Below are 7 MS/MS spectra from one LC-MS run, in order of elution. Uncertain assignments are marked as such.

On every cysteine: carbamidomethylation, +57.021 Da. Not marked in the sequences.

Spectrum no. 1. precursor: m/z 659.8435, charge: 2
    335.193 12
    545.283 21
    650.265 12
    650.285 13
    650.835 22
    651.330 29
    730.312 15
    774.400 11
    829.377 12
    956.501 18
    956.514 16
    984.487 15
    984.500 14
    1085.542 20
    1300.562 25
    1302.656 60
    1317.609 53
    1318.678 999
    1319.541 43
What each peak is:
- y_3, 335.193
- y_7, 774.400
- b_4, 545.283
- b_8, 984.487
- b_9, 1085.542
- a_8, 956.501
- prec-H2O(2+), 650.835
- prec-NH3(2+), 651.330
- prec, 1318.678
Sequence: MRKEPENVTSK, high, 90%

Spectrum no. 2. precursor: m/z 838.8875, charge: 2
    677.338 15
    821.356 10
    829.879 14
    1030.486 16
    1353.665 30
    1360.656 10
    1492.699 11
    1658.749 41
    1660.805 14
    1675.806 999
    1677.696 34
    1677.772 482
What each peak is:
- y_9, 1030.486
- prec-H2O(2+), 829.879
Sequence: GPYNTNPNAESTQQR, low, 60%; else anything else, low, 40%

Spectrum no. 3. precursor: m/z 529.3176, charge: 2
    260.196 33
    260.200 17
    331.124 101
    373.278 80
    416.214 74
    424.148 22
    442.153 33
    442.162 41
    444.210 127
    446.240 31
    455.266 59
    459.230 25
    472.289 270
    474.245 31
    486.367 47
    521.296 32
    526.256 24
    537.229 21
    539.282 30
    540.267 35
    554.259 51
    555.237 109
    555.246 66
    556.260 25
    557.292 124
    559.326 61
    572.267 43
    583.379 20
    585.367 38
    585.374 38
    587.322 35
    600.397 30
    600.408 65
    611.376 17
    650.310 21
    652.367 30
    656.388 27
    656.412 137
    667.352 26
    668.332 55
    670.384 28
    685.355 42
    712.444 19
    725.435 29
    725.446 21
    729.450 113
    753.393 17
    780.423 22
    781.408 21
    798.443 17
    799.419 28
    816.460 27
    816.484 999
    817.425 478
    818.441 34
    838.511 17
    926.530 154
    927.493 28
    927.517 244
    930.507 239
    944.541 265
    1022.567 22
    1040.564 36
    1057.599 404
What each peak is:
- y_2, 260.196
- y_3, 373.278
- y_4, 486.367
- y_5, 600.408
- y_6, 729.450
- y_7, 816.484
- y_8, 944.541
- b_5, 572.267
- b_6, 685.355
- b_7, 798.443
- y_5-NH3, 583.379
- y_8-H2O, 926.530
- y_8-NH3, 927.517
- b_5-H2O, 554.259
- b_5-NH3, 555.237
- b_6-NH3, 668.332
- b_7-H2O, 780.423
- b_7-NH3, 781.408
- internal SEN, 331.124
- internal SENI, 444.210
Sequence: IQSENILLK, very high, 99%

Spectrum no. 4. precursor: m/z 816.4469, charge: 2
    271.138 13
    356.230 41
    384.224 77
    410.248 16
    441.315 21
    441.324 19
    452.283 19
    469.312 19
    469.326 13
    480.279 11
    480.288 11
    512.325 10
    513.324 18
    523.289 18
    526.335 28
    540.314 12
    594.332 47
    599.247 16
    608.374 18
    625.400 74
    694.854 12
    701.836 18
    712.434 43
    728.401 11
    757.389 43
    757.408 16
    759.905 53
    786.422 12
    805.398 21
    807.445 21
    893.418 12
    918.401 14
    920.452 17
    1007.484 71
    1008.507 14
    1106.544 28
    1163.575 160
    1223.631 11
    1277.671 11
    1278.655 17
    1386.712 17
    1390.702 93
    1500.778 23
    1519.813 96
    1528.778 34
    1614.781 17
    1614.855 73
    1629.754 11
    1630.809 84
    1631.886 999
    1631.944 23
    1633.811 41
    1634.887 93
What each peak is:
- y_4, 480.279
- y_5, 594.332
- y_6, 757.389
- y_7, 920.452
- y_8, 1007.484
- y_9, 1106.544
- y_10, 1163.575
- y_12, 1390.702
- y_13(2+), 759.905
- b_3, 356.230
- b_4, 469.312
- b_5, 526.335
- b_6, 625.400
- b_7, 712.434
- b_11, 1223.631
- b_12, 1386.712
- y_13-H2O, 1500.778
- b_4-NH3, 452.283
- b_6-NH3, 608.374
- prec-H2O(2+), 807.445
- prec, 1631.886
- internal NLGV, 384.224
Sequence: IKNLGVSYYNAYVK, very high, 99%

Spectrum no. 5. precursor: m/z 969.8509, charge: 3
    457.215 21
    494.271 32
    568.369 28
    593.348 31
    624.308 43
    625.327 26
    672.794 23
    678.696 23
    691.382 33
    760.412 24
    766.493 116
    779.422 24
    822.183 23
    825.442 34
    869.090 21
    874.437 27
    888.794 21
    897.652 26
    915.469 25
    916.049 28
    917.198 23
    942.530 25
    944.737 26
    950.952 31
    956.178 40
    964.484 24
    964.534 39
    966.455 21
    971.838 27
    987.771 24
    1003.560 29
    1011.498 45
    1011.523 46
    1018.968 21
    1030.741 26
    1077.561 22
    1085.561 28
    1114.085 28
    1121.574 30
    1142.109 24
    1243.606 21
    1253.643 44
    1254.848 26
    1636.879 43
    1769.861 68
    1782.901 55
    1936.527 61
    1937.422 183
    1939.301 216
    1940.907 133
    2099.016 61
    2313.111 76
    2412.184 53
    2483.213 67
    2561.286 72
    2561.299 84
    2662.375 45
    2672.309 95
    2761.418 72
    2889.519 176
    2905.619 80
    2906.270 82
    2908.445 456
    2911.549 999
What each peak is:
- y_5, 625.327
- y_7, 825.442
- y_9, 1011.498
- y_11, 1253.643
- y_17, 1782.901
- b_7, 766.493
- b_13(2+), 691.382
- b_21(2+), 1085.561
- b_22(2+), 1142.109
- b_24, 2561.299
- b_25, 2662.375
- b_26, 2761.418
- y_10-H2O, 1121.574
- b_16-H2O, 1636.879
Sequence: RLGLQVVPFDAANSSVNKGESLYDTVK, high, 90%

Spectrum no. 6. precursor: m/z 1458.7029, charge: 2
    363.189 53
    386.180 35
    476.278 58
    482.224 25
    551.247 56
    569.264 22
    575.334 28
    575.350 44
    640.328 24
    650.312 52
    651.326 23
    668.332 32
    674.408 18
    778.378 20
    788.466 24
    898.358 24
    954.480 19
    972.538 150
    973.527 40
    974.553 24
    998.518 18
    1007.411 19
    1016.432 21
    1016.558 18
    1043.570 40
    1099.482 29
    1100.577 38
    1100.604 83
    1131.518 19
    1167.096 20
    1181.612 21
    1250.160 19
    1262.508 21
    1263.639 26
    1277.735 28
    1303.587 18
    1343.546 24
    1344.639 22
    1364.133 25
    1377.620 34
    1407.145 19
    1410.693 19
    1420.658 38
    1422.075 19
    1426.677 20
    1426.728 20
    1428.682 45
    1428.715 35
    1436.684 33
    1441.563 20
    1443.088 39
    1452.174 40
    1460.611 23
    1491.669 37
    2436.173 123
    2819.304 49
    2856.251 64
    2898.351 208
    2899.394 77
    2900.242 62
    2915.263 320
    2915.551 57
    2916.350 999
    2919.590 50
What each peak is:
- y_3, 363.189
- y_4, 476.278
- y_5, 575.334
- y_6, 674.408
- y_7, 788.466
- y_9, 972.538
- y_10, 1043.570
- y_11, 1100.604
- y_12, 1263.639
- y_13, 1426.728
- b_5, 482.224
- b_6, 569.264
- b_7, 668.332
- b_11, 1099.482
- b_6-H2O, 551.247
- b_7-H2O, 650.312
- a_7, 640.328
Sequence: (pyro)-QGDVVSVTNSEYDLYYGAPSNVVLDTK, very high, 99%

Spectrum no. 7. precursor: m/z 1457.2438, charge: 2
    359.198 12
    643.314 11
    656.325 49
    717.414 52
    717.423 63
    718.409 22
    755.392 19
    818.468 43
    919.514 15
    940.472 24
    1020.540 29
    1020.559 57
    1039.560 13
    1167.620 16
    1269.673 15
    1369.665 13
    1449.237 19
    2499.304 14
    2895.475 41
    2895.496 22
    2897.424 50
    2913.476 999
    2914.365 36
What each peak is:
- y_7, 717.414
- y_8, 818.468
- y_9, 919.514
- y_10, 1020.559
- y_11, 1167.620
- y_23, 2499.304
- b_6, 656.325
- b_7, 755.392
- b_9, 940.472
- b_10, 1039.560
- b_13, 1369.665
- prec, 2913.476
Sequence: LDDAQIVNAVENSYLTFTTTPTATSLK, high, 90%

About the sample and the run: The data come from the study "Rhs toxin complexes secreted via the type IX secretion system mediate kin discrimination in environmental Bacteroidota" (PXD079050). The sample derives from Chryseobacterium nematophagum. Experimental condition: material: culture supernatant (secreted proteins); time: overnight culture; extract: TCA precipitation. The protease here was trypsin. Tandem mass spectra were obtained on timsTOF HT.